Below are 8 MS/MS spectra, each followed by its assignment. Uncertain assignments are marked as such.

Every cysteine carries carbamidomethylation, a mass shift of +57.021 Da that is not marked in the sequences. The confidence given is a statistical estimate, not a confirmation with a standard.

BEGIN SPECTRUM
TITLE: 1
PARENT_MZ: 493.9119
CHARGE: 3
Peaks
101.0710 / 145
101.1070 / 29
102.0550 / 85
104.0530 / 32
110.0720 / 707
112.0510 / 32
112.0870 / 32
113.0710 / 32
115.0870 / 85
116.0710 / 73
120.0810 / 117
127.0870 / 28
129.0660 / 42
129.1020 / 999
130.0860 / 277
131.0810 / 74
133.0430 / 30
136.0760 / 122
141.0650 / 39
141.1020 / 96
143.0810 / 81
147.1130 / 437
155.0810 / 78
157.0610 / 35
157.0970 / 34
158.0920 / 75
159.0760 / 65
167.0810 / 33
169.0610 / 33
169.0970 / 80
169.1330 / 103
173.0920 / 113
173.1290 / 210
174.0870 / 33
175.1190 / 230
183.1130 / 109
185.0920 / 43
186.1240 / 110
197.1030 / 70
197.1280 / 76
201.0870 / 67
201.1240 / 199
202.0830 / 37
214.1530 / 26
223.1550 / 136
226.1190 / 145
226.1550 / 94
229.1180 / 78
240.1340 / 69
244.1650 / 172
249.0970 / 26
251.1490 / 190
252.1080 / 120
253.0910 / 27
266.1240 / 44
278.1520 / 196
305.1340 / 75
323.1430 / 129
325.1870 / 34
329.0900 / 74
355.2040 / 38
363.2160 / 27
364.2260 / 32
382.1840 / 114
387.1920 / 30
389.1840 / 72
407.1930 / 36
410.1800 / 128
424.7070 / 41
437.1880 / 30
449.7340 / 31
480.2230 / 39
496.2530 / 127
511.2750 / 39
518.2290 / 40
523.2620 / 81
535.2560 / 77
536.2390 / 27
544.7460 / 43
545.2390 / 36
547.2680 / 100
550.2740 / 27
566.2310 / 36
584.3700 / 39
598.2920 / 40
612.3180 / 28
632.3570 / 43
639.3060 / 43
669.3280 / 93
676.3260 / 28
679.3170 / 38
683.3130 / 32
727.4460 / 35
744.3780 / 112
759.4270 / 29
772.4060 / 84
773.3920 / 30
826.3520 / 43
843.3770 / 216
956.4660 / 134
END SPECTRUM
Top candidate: LSANHLGNHQEMK selected as M+1
P(correct): 0.99
Marked peaks:
- imm(Q), 101.0710
- imm(K), 101.1070
- imm(E), 102.0550
- imm(M), 104.0530
- imm(H), 110.0720
- y1-H2O, 129.1020
- y1-NH3, 130.0860
- y1, 147.1130
- a2, 173.1290
- b2-H2O, 183.1130
- b2, 201.1240
- a3, 244.1650
- y2, 278.1520
- y3-H2O, 389.1840
- y3, 407.1930
- int. SANH, 410.1800
- int. GNHQ, 437.1880
- y4-NH3, 518.2290
- b5, 523.2620
- y4, 535.2560
- y9^2+, 547.2680
- y12^2+, 683.3130
- y7-NH3, 826.3520
- y7, 843.3770
- y8, 956.4660

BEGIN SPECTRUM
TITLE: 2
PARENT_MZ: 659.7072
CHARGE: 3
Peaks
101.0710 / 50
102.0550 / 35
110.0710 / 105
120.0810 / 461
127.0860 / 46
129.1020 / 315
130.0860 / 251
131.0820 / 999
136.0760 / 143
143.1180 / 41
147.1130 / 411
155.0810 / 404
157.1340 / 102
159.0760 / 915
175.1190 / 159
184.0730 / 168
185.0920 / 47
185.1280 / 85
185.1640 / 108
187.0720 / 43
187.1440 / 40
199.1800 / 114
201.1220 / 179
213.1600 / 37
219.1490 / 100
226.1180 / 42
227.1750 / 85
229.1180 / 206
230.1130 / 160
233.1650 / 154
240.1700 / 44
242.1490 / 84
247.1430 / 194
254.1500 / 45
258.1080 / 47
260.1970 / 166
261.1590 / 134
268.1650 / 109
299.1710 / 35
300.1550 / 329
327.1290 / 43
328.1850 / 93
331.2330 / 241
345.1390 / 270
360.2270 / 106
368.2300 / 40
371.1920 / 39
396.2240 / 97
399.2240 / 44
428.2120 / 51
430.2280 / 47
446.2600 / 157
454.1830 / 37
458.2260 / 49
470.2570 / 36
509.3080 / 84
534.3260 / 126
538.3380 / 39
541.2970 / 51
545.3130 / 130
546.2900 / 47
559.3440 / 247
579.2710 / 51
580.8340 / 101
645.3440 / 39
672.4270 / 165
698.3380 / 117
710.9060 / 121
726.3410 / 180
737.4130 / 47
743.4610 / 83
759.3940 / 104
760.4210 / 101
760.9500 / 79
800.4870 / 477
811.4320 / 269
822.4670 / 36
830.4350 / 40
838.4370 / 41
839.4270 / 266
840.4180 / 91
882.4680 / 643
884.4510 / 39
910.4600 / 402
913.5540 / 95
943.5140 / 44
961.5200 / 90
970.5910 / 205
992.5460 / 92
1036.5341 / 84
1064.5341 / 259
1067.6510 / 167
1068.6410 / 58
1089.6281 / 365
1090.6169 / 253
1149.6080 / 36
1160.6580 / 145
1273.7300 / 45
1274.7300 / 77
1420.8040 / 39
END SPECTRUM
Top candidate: unassigned

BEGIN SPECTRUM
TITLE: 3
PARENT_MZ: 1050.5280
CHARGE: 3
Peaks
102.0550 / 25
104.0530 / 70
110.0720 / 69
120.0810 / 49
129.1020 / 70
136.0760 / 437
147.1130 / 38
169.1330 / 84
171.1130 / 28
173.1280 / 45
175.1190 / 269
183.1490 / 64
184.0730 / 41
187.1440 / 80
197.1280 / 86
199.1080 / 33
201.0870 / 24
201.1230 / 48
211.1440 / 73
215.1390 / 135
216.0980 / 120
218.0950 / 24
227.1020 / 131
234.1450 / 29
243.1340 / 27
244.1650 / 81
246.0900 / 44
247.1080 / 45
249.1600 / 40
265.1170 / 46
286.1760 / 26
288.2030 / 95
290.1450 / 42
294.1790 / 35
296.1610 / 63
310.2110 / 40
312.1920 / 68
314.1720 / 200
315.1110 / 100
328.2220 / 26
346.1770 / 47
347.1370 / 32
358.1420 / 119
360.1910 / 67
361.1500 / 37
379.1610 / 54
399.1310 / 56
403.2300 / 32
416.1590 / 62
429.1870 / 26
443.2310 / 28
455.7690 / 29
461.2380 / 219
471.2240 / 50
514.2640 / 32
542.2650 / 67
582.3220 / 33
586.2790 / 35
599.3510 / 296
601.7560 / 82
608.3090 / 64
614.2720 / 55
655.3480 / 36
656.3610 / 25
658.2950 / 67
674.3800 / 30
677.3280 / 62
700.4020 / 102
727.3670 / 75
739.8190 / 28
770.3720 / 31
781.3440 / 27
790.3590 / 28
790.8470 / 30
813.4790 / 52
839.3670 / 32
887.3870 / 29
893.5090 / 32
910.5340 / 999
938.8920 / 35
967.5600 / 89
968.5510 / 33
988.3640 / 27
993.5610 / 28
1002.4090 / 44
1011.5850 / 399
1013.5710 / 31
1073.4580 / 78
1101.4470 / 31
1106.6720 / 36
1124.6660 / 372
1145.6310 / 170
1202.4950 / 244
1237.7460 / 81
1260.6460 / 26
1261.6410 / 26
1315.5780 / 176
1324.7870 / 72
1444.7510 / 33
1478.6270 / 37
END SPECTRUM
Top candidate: TLMMHLCDAELYTNMSILTPLTPVIDR selected as M+1
P(correct): 0.90
Also possible: TLMMHLCDAELYTN(deam)MSILTPLTPVIDR, probability 0.10
Marked peaks for the leading candidate:
- imm(E), 102.0550
- imm(M), 104.0530
- imm(H), 110.0720
- imm(Y), 136.0760
- int. TP-CO, 171.1130
- int. SI-CO, 173.1280
- y1, 175.1190
- int. PL-CO, 183.1490
- a2, 187.1440
- b2-H2O, 197.1280
- int. TP, 199.1080
- int. AE, 201.0870
- int. SI, 201.1230
- int. PL, 211.1440
- b2, 215.1390
- int. TN, 216.0980
- int. NM-CO, 218.0950
- int. EL, 243.1340
- int. NM, 246.0900
- int. YT-H2O, 247.1080
- int. YT, 265.1170
- y2, 290.1450
- int. LTP-H2O, 294.1790
- int. AEL-H2O, 296.1610
- int. PVI, 310.2110
- int. LTP, 312.1920
- int. AEL, 314.1720
- int. ILT, 328.2220
- b3, 346.1770
- int. TNM, 347.1370
- int. YTN-H2O, 361.1500
- int. YTN, 379.1610
- y3, 403.2300
- y8^2+, 455.7690
- y5-NH3, 582.3220
- a5, 586.2790
- y5, 599.3510
- b10^2+, 601.7560
- b5, 614.2720
- b11^2+, 658.2950
- y6, 700.4020
- b6, 727.3670
- b12^2+, 739.8190
- b13-H2O^2+, 781.3440
- b13^2+, 790.3590
- y7, 813.4790
- b7, 887.3870
- y8-NH3, 893.5090
- y8, 910.5340
- y9-H2O, 993.5610
- b8, 1002.4090
- y9, 1011.5850
- b9, 1073.4580
- y10-H2O, 1106.6720
- y10, 1124.6660
- b10, 1202.4950
- y11, 1237.7460
- b11, 1315.5780
- y12, 1324.7870
- b12, 1478.6270

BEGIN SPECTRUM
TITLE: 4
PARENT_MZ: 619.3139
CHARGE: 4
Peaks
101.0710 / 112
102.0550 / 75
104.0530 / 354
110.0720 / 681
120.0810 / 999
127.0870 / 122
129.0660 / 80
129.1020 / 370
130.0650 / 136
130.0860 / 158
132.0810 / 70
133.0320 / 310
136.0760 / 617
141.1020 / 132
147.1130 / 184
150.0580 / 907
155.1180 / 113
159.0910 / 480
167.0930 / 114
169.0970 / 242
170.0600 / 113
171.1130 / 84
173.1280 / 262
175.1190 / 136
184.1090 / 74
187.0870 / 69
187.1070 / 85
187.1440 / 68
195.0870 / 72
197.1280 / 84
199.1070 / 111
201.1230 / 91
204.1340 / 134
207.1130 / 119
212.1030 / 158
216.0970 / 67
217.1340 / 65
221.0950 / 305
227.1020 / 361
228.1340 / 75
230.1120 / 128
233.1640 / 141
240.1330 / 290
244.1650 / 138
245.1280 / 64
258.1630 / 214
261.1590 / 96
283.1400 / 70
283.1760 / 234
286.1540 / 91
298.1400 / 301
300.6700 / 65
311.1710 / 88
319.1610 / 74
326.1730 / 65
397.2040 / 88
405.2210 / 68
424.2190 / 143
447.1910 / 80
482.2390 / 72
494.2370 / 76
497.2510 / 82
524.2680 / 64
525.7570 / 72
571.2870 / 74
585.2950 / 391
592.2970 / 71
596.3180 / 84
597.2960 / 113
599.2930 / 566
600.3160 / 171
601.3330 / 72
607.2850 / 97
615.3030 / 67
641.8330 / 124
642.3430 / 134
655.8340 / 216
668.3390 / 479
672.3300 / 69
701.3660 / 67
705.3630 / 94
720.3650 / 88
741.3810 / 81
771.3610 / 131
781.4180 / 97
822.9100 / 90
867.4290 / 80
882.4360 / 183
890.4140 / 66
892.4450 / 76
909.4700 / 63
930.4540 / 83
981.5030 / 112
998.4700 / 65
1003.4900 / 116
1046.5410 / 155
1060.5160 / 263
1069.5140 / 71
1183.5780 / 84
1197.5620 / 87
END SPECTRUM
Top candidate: AGTVWVNTYNALHHQLPFGGYK selected as M+1
P(correct): 0.95
Also possible: AGTVWVN(deam)TYNALHHQLPFGGYK, probability 0.05
Marked peaks for the leading candidate:
- a2, 101.0710
- imm(H), 110.0720
- imm(F), 120.0810
- b2, 129.0660
- y1-H2O, 129.1020
- y1-NH3, 130.0860
- imm(Y), 136.0760
- y1, 147.1130
- imm(W), 159.0910
- b3-H2O, 212.1030
- b3, 230.1120
- b4-H2O, 311.1710
- y4, 424.2190
- b5-H2O, 497.2510
- y5, 571.2870
- y10^2+, 592.2970
- b6-H2O, 596.3180
- y6, 668.3390
- b13-H2O^2+, 705.3630
- y13^2+, 741.3810
- y7, 781.4180
- y14^2+, 822.9100
- y8-NH3, 892.4450
- y8, 909.4700
- y16^2+, 930.4540
- y9, 1046.5410
- y10, 1183.5780

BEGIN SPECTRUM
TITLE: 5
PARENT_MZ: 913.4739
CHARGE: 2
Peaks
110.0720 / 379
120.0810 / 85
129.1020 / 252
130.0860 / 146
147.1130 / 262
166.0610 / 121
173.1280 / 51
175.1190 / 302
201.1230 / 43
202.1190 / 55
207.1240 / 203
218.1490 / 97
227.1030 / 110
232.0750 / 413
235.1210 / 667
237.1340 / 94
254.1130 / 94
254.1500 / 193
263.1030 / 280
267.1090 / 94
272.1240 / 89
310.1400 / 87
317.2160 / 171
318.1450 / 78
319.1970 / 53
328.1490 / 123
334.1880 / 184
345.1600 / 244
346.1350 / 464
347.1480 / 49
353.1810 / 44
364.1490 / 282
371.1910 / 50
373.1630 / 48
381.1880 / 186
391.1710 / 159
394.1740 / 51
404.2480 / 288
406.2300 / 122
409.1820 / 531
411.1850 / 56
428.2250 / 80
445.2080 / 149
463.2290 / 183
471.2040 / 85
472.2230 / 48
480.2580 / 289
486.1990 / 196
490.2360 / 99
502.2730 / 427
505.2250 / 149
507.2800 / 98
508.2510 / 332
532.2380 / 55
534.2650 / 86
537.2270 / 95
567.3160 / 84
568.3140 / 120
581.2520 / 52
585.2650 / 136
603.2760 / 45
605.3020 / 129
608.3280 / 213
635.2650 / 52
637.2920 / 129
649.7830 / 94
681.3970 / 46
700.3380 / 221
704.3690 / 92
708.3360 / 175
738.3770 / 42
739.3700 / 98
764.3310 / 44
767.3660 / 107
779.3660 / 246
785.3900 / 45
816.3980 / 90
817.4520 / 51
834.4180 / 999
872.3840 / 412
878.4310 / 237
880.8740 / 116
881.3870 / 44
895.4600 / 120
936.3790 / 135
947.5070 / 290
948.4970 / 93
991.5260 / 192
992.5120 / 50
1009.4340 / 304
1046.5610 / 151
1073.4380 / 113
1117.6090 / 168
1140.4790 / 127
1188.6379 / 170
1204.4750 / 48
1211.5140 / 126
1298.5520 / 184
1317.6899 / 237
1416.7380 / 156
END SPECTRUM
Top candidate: SSPHVEAAVIPETTSTAK selected as M+1
P(correct): 0.99
Marked peaks:
- imm(H), 110.0720
- y1-H2O, 129.1020
- y1-NH3, 130.0860
- y1, 147.1130
- y2-NH3, 201.1230
- y2, 218.1490
- b3-H2O, 254.1130
- b3, 272.1240
- int. PET-H2O, 310.1400
- y3, 319.1970
- int. PET, 328.1490
- int. PHV, 334.1880
- int. VEAA, 371.1910
- a4, 381.1880
- b4-H2O, 391.1710
- y4, 406.2300
- b4, 409.1820
- int. PHVE, 463.2290
- a5, 480.2580
- b5-H2O, 490.2360
- y5, 507.2800
- b5, 508.2510
- int. PHVEA, 534.2650
- int. PHVEAA, 605.3020
- y6, 608.3280
- b6, 637.2920
- b7, 708.3360
- b8, 779.3660
- y8-H2O, 816.3980
- y8, 834.4180
- b9, 878.4310
- y9, 947.5070
- b10, 991.5260
- y10, 1046.5610
- y11, 1117.6090
- y12, 1188.6379
- y13, 1317.6899
- y14, 1416.7380

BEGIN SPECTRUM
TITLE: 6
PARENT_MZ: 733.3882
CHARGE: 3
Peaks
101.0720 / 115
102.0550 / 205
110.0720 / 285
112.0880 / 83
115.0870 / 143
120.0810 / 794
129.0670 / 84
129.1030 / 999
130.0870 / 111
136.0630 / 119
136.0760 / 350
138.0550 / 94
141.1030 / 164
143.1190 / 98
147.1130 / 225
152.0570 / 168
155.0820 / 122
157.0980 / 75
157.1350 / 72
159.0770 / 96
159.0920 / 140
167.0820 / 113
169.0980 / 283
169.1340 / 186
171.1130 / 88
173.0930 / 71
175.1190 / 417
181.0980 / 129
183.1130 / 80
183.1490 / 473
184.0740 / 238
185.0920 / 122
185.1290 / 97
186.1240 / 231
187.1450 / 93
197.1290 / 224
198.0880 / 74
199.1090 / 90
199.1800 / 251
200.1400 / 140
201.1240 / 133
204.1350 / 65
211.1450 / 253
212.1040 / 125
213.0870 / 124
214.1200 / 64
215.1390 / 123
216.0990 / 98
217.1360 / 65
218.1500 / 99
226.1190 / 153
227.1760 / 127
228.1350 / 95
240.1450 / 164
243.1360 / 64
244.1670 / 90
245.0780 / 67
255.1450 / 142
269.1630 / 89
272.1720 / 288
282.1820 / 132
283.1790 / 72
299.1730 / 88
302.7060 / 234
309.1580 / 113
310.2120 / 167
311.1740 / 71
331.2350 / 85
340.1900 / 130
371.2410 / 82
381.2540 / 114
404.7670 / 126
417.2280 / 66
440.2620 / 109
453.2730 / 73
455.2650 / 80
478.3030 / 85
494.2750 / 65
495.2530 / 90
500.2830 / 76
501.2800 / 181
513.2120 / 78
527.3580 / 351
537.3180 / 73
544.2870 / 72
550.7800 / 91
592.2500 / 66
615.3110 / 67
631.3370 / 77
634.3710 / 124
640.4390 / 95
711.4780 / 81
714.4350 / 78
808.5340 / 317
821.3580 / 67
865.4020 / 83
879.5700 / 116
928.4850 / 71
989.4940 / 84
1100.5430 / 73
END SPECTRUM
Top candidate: GKT(ph)PQPDWNTIAPALPVLAK selected as M+1
P(correct): 0.90
Also possible: GKTPQPDWNT(ph)IAPALPVLAK selected as M+1, probability 0.05
Marked peaks for the leading candidate:
- imm(Q), 101.0720
- y1-H2O, 129.1030
- y1-NH3, 130.0870
- y1, 147.1130
- imm(W), 159.0920
- b2-NH3, 169.0980
- b3^2+, 184.0740
- b2, 186.1240
- y2-H2O, 200.1400
- y2-NH3, 201.1240
- y2, 218.1500
- b3-H3PO4, 269.1630
- y3, 331.2350
- y8^2+, 404.7670
- b5-H3PO4, 494.2750
- y5, 527.3580
- b5, 592.2500
- y6, 640.4390
- y7, 711.4780
- y8, 808.5340
- y9, 879.5700

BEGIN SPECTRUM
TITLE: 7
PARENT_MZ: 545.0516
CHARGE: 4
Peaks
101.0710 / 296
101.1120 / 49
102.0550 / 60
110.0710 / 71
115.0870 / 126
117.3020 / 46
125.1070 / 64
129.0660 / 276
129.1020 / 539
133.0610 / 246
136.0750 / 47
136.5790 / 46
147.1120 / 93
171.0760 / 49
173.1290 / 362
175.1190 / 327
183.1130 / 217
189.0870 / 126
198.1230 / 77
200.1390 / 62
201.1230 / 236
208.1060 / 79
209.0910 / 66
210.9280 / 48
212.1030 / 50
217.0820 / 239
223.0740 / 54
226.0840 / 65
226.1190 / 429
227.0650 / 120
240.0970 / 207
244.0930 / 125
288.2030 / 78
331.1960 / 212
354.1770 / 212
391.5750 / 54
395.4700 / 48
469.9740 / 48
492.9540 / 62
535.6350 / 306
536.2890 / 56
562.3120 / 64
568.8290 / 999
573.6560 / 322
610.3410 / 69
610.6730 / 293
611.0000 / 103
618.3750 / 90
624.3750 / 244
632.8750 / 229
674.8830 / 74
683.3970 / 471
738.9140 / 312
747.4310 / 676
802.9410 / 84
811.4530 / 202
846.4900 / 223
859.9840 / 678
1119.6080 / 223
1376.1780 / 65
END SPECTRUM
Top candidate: LSEQPQQTKPTASRPAPAIR selected as M+1
P(correct): 0.98
Marked peaks:
- imm(Q), 101.0710
- imm(E), 102.0550
- a2, 173.1290
- y1, 175.1190
- b2-H2O, 183.1130
- int. SE-CO, 189.0870
- int. QP-CO, 198.1230
- b2, 201.1230
- int. SE, 217.0820
- int. QP, 226.1190
- y2, 288.2030
- int. QPQ, 354.1770
- y11^2+, 568.8290
- y16^3+, 573.6560
- y6, 624.3750
- y12^2+, 632.8750
- y13-NH3^2+, 674.8830
- y13^2+, 683.3970
- y14-NH3^2+, 738.9140
- y14^2+, 747.4310
- y15-NH3^2+, 802.9410
- y15^2+, 811.4530
- y16^2+, 859.9840
- y11-NH3, 1119.6080

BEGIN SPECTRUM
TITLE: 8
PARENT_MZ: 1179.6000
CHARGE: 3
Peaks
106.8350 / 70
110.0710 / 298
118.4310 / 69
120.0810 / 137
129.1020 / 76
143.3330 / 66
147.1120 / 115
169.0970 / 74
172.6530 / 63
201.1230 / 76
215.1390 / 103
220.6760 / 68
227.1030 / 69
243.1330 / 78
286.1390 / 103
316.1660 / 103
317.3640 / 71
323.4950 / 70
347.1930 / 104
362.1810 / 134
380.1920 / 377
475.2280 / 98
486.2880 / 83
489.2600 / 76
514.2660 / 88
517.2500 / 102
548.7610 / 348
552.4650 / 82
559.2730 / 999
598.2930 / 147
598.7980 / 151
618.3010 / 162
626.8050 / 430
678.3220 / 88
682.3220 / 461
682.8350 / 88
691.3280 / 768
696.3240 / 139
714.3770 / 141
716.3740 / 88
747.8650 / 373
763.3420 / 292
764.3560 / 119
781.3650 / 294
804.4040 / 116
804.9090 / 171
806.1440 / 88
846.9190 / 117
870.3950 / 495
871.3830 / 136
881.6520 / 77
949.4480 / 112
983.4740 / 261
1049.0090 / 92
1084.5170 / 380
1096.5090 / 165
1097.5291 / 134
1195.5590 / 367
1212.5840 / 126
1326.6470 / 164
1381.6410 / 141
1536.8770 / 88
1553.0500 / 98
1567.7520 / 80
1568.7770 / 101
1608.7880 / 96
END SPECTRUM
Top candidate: ELHHTYPAFVGELITTSAELLQTLSSHPDAEK selected as M+2
P(correct): 0.95
Marked peaks:
- imm(H), 110.0710
- imm(F), 120.0810
- y1-H2O, 129.1020
- y1, 147.1120
- int. PA, 169.0970
- int. LS, 201.1230
- a2, 215.1390
- b2, 243.1330
- int. VGE, 286.1390
- int. PAF, 316.1660
- y3, 347.1930
- b3-H2O, 362.1810
- b3, 380.1920
- b8^2+, 475.2280
- b4, 517.2500
- b9^2+, 548.7610
- y5, 559.2730
- b10^2+, 598.2930
- b10^2+ isotope, 598.7980
- b5, 618.3010
- b11^2+, 626.8050
- y6-H2O, 678.3220
- b12-H2O^2+, 682.3220
- b12^2+, 691.3280
- y6, 696.3240
- b13^2+, 747.8650
- b6-H2O, 763.3420
- b6, 781.3650
- b14^2+, 804.4040
- b14^2+ isotope, 804.9090
- y8, 870.3950
- b8, 949.4480
- y9, 983.4740
- b19^2+, 1049.0090
- y10, 1084.5170
- b9, 1096.5090
- y11-NH3, 1195.5590
- y11, 1212.5840
- b12, 1381.6410

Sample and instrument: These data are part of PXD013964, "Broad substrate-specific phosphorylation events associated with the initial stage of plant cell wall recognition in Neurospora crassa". Species sampled: Neurospora crassa. Protease: trypsin. Instrument used: Q Exactive.